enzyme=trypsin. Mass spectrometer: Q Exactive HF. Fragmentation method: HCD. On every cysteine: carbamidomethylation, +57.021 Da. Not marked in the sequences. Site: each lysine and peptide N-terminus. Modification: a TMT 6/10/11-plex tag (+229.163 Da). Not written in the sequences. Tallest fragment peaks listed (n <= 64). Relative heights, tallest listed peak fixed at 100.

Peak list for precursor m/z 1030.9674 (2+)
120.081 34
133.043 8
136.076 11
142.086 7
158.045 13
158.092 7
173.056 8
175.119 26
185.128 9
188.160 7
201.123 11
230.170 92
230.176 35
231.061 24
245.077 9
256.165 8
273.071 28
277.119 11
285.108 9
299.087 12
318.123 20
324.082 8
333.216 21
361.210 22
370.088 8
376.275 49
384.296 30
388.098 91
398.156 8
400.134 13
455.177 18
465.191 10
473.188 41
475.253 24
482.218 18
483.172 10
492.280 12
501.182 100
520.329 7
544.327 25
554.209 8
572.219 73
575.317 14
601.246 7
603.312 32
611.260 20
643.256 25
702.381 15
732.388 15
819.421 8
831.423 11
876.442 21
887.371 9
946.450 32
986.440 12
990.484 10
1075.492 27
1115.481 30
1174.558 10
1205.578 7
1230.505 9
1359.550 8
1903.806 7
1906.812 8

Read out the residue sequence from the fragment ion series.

Neutral precursor mass: 2059.920 Da, from m/z 1030.9674 at charge 2+.

The y series is read from the C-terminus and starts from water plus a proton (19.018):
y1 175.119: +156.101 = R
y3 482.218: +307.099 = a mass that would fit C(+57.02) + F
y4 611.260: +129.042 = E
y6 887.371: +276.111 = a mass that would fit E + F
y7 986.440: +99.069 = V
y8 1115.481: +129.041 = E
y9 1230.505: +115.024 = D
y10 1359.550: +129.045 = E
From: last y ion; to: whole peptide (MH+); difference: 701.38 = an open gap

Start at 1.007 (a proton) and follow the b series from the N-terminus:
b1 361.210: +360.203 = M with the terminal +229.16
b2 475.253: +114.043 = N
b3 603.312: +128.059 = Q
b4 702.381: +99.069 = V
b5 831.423: +129.042 = E
b6 946.450: +115.027 = D
b7 1075.492: +129.042 = E
b8 1174.558: +99.066 = V

From these steps alone: MNQVEDEV[gap 276.111]E[gap 307.099]R.

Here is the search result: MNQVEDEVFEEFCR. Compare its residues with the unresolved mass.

- FE: calculated 276.111, observed 276.111
- FC[+57.0215]: calculated 307.099, observed 307.099
Whole peptide: calculated 2059.918 Da, measured 2059.920.

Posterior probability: 99%
Peak labels: y1+ 175.119 | y3+ 482.218 | y4+ 611.260 | y6+ 887.371 | y7+ 986.440 | y8+ 1115.481 | y9+ 1230.505 | y10+ 1359.550 | b1+ 361.210 | b2+ 475.253 | b3+ 603.312 | b4+ 702.381 | b5+ 831.423 | b6+ 946.450 | b7+ 1075.492 | b8+ 1174.558 | y1-NH3+ 158.092 | y2-NH3+ 318.123 | y3-NH3+ 465.191 | a1+ 333.216 | a3+ 575.317 | int. VEDE 473.188 | F immonium 120.081 | C(cam) immonium 133.043 | tag ion 230.170